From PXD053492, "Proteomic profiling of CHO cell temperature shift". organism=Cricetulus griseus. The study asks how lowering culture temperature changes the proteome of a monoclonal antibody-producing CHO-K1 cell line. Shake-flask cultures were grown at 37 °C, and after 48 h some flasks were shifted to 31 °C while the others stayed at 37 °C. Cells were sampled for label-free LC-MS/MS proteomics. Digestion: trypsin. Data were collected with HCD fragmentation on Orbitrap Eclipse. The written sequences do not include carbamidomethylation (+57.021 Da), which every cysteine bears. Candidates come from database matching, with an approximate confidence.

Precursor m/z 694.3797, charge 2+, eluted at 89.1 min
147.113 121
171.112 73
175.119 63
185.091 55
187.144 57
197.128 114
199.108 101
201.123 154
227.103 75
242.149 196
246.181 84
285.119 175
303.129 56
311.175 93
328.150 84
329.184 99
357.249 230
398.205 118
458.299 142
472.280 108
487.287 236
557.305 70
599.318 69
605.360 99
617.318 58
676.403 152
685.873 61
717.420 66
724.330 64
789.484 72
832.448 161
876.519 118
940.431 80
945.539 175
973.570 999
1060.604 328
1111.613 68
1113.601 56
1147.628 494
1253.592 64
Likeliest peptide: SAGNLLDLQITSR, 90%
Elemental formula: C58H102N18O21 | Monoisotopic mass: 1386.7467 Da | Matched intensity: 9% | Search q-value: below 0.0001 | Source protein: Zinc finger CCCH type, antiviral 1 (Zc3hav1, G3HH79) | Position in protein: 424-436 | Protein's organism: Cricetulus griseus | Measured neutral mass: 1386.745 Da
Assigned peaks: 175.119 y1, 685.873 parent-NH3^2, 717.420 y6, 832.448 y7, 945.539 y8
Likely also present: GALSSPSLAFTPIK [z=2] - 147.113 y1, 242.149 b3, 329.184 b4, 357.249 y3, 458.299 y4, 676.403 y6, 789.484 y7, 876.519 y8, 973.570 y9, 1060.604 y10, 1147.628 y11